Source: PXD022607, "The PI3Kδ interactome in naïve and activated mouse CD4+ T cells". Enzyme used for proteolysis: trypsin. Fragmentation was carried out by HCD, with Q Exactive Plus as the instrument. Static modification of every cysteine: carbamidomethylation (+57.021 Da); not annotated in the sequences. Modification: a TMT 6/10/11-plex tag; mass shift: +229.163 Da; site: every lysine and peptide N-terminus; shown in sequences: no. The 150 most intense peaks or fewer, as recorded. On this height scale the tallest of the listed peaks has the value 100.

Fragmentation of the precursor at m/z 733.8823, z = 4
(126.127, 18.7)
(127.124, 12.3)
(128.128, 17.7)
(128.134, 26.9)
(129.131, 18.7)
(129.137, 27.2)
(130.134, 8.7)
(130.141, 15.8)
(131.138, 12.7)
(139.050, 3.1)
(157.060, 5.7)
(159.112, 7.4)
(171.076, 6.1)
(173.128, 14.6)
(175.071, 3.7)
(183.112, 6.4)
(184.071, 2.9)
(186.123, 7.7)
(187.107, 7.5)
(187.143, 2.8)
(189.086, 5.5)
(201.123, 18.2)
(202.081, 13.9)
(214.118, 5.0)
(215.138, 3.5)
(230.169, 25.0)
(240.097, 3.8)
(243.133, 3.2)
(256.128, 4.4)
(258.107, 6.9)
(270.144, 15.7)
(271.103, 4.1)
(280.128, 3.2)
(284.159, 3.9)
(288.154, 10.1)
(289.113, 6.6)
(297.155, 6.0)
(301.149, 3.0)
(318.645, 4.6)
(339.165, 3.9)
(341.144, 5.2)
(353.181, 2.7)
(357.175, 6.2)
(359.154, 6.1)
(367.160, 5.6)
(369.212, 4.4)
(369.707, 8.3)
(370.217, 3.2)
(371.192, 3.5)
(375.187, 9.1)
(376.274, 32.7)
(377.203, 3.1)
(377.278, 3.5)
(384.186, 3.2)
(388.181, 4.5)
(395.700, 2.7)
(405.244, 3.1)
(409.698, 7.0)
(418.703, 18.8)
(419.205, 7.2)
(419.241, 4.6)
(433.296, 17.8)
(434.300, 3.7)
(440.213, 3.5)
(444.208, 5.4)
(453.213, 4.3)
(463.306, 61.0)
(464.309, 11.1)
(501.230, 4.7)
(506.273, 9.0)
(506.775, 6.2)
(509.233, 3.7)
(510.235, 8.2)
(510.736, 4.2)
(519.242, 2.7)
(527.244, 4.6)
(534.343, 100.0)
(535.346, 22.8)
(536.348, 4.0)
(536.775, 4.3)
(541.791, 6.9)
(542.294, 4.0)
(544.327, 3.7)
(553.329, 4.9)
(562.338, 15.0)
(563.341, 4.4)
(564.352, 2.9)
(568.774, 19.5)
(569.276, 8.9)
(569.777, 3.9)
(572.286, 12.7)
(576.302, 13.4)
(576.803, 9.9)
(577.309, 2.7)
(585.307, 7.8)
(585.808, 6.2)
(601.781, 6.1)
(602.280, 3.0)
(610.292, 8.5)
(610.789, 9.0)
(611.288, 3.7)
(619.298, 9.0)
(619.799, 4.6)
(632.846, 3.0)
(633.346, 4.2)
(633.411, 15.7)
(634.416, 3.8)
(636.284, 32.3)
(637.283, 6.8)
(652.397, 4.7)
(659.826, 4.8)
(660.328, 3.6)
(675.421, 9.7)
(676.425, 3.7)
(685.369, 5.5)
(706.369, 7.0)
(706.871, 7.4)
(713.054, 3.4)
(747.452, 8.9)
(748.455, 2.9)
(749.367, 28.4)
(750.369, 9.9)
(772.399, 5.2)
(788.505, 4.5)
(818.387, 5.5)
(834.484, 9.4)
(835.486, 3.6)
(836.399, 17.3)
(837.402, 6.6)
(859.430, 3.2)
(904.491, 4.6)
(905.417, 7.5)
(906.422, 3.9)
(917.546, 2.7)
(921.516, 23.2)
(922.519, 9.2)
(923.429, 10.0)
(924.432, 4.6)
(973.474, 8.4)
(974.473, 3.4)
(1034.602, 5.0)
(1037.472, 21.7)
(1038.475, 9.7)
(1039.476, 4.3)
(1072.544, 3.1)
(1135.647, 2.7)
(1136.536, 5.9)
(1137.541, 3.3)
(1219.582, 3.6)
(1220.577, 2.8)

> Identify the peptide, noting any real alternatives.
* M[Oxidation]SGDLSSNVTVSVTSSTISSNVASK - secure, 99%

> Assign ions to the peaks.
534.343	y(3)
463.306	y(2)
376.274	y(1)
636.284	b(4)
749.367	b(5)
129.137	reporter
128.134	reporter
230.169	cleaved tag
921.516	y(7)
535.346	y(3) iso1
1037.472	b(8)
129.131	reporter
126.127	reporter
201.123	internal LS
128.128	reporter
836.399	b(6)
130.141	reporter
633.411	y(4)
270.144	internal LSS-H2O
173.128	internal LS-CO
202.081	internal SN
131.138	reporter
572.286	b(4)-CH4SO
127.124	reporter
464.309	y(2) iso1
288.154	internal LSS
923.429	b(7)
750.369	b(5) iso1
1038.475	b(8) iso1
834.484	y(6)
922.519	y(7) iso1
375.187	internal SVTS
747.452	y(5)
130.134	reporter
973.474	b(8)-CH4SO
186.123	internal NV-CO
187.107	internal VS
905.417	b(7)-H2O
159.112	internal VS-CO
637.283	b(4) iso1
289.113	internal SSN
837.402	b(6) iso1
183.112	internal LS-H2O
171.076	internal TS-H2O
1136.536	b(9)
157.060	internal SS-H2O
189.086	internal TS
818.387	b(6)-H2O
685.369	b(5)-CH4SO
772.399	b(6)-CH4SO
1034.602	y(8)
214.118	internal NV
924.432	b(7) iso1
904.491	y(7)-NH3
388.181	internal SSNV
1039.476	b(8) iso2
271.103	internal SSN-H2O
536.348	y(3) iso2
906.422	b(7)-H2O iso1
634.416	y(4) iso1
175.071	internal SS
1219.582	b(10)-H2O
835.486	y(6) iso1
377.278	y(1) iso1
215.138	internal TI
974.473	b(8)-CH4SO iso1
1137.541	b(9) iso1
859.430	b(7)-CH4SO
1072.544	b(9)-CH4SO
377.203	b(1)
301.149	internal SNV
184.071	internal SN-H2O
748.455	y(5) iso1
1220.577	b(10)-H2O iso1
187.143	internal TI-CO
1135.647	y(9)

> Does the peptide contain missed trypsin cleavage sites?
No missed sites.

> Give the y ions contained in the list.
y1, y2, y3, y4, y5, y6, y7, y8 and y9.

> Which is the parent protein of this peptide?
Keratin, type II cytoskeletal 2 epidermal (KRT2, P35908, Homo sapiens), residues 491 to 515.

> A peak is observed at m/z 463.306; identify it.
The peak at m/z 463.306 is y(2): the last 2 residues (SK), charge 1+.